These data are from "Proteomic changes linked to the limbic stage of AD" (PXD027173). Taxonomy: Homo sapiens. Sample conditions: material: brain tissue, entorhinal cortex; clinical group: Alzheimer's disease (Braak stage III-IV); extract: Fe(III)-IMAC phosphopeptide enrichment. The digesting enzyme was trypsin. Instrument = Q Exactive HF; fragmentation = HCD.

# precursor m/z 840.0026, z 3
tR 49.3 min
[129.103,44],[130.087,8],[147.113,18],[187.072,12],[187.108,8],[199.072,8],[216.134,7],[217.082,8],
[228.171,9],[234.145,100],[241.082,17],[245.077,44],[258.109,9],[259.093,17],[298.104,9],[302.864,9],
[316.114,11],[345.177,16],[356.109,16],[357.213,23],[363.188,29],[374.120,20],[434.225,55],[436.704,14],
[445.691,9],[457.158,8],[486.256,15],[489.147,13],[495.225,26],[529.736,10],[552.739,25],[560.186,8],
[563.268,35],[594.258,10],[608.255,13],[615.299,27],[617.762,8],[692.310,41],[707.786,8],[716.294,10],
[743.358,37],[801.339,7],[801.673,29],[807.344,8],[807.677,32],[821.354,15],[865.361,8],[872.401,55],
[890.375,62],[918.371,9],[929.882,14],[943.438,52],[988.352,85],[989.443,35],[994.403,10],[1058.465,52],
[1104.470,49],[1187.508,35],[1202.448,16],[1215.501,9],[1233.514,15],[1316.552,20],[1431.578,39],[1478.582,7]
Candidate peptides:
- KVEEEQEADEEDVS[+79.9663]EEEAESK (confidence 99%)
PTMs: phosphorylation on S14
Chemical formula: C97H153N24O52P
Calculated mass: 2516.9803 Da
Mass error: +2.2 ppm
Matched intensity: 88%
Bonds covered: 19 of 20
Protein: Thioredoxin-related transmembrane protein 1 (TMX1, Q9H3N1)
Protein positions: 234-254
Residues the ladder does not order: K1-V2
Explained peaks:
129.10  y1-H2O+
130.09  y1-NH3+
147.11  y1+
187.07  int. AD
199.07  int. ES-H2O
216.13  y2-H2O+
217.08  int. ES
228.17  b2+
234.15  y2+
241.08  int. EE-H2O
245.08  int. DE
258.11  int. EQ
259.09  int. EE
298.10  int. EAD-H2O
316.11  int. EAD
345.18  y3-H2O+
356.11  int. DEE-H2O
357.21  b3+
363.19  y3+
374.12  int. DEE
434.23  y4+
436.70  b7++
445.69  y8-H3PO4++
486.26  b4+
489.15  int. DEED
495.23  y9-H3PO4++
529.74  b9++
552.74  y10-H3PO4++
563.27  y5+
594.26  b10++
615.30  b5+
692.31  y6+
707.79  b12-NH3++
716.29  b12++
743.36  b6+
807.34  precursor-H3PO4+++
821.35  y7+
872.40  b7+
890.38  y8-H3PO4+
943.44  b8+
988.35  y8+
989.44  y9-H3PO4+
1058.47  b9+
1104.47  y10-H3PO4+
1187.51  b10+
1202.45  y10+
1233.51  y11-H3PO4+
1316.55  b11+
1431.58  b12+